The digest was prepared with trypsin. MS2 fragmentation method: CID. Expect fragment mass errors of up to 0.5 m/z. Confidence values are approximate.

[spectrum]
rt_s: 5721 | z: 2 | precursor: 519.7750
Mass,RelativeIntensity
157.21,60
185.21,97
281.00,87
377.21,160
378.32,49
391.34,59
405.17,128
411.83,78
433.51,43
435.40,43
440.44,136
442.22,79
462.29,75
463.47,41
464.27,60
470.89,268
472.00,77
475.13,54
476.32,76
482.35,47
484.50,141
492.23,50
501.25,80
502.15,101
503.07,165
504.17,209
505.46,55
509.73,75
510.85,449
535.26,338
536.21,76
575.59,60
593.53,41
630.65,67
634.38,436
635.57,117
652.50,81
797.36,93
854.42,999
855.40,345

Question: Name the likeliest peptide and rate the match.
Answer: ALGYVADTTK
Confidence: almost certain

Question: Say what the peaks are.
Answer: 157.21 (a2); 185.21 (b2); 377.21 (a4); 405.17 (b4); 464.27 (y4); 476.32 (a5); 484.50 (y9(2+)); 504.17 (b5); 510.85 (precursor-18(2+)); 535.26 (y5); 536.21 (y5 iso1); 634.38 (y6); 635.57 (y6 iso1); 797.36 (y7); 854.42 (y8); 855.40 (y8 iso1)

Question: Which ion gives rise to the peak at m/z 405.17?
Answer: That's b4 at m/z 405.17, in other words the first 4 residues (ALGY), charge 1+.

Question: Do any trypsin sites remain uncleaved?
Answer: The peptide contains none.

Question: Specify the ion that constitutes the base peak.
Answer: The peak at m/z 854.42 is the ion y8, which here means the last 8 residues (GYVADTTK), charge 1+.